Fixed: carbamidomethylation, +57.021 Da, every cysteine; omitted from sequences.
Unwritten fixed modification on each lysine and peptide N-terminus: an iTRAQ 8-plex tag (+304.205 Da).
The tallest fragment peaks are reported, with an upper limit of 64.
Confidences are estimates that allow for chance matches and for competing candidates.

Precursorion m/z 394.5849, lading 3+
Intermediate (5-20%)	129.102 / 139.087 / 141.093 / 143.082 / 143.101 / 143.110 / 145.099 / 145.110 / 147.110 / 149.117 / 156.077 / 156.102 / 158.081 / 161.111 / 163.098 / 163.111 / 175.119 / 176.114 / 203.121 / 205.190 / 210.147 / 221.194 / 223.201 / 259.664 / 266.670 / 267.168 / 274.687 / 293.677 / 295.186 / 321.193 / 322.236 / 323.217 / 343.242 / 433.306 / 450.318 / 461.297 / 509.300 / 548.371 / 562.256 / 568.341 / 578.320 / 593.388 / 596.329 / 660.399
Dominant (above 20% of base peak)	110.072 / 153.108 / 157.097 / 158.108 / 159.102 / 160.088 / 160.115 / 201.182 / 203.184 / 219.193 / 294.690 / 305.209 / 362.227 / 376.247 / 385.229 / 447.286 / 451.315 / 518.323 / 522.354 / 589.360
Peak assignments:
- 451.315: y1 +K
- 522.354: y2 +A
- 593.388: y3 +A
- 376.247: b1 +A
- 447.286: b2 +A
- 518.323: b3 +A
- 589.360: b4 +A
- 660.399: b5 +A
- 433.306: y1-H2O
Potential peptides:
- AAAAAAK, probability 0.99
Modified residues: only the fixed ones | Elemental formula: C38[13C]14H92N14[15N]2O14 | Matched intensity: 25% | Protein match: Nucleolar and coiled-body phosphoprotein 1 (C7M84_018685, A0A423SGR0) | Organism: Penaeus vannamei | Neutral mass: 1180.733 Da | Residues whose order the peaks leave open: none

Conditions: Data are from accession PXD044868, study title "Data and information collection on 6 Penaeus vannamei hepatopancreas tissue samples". The sample derives from Penaeus vannamei. Sample details: material: hepatopancreas; treatment: white spot syndrome virus infection; time: 12 h post infection. Peptides were produced with trypsin as the protease. Measurements were performed with Q Exactive HF as the instrument.